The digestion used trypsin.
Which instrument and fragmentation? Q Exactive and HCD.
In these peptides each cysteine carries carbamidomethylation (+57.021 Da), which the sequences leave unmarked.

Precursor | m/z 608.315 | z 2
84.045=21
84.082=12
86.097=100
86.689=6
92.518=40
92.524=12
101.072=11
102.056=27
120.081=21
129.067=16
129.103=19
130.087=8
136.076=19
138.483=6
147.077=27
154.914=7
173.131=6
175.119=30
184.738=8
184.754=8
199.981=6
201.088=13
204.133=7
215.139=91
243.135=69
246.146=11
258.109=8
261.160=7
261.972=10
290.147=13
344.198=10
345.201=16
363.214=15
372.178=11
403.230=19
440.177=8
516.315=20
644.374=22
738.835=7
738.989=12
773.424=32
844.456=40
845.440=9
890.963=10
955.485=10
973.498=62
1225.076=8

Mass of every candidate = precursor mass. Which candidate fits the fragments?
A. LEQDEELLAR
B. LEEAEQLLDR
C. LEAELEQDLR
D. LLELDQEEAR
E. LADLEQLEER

The answer is B.

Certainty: near certain
Fragment matches: 175.119: y1, 290.147: y2, 403.230: y3, 516.315: y4, 644.374: y5, 773.424: y6, 844.456: y7, 973.498: y8, 243.135: b2, 372.178: b3, 955.485: y8-H2O, 215.139: a2, 201.088: EA internal, 258.109: EQ internal, 84.045: immonium E-H2O, 86.097: immonium L/I, 101.072: immonium Q, 102.056: immonium E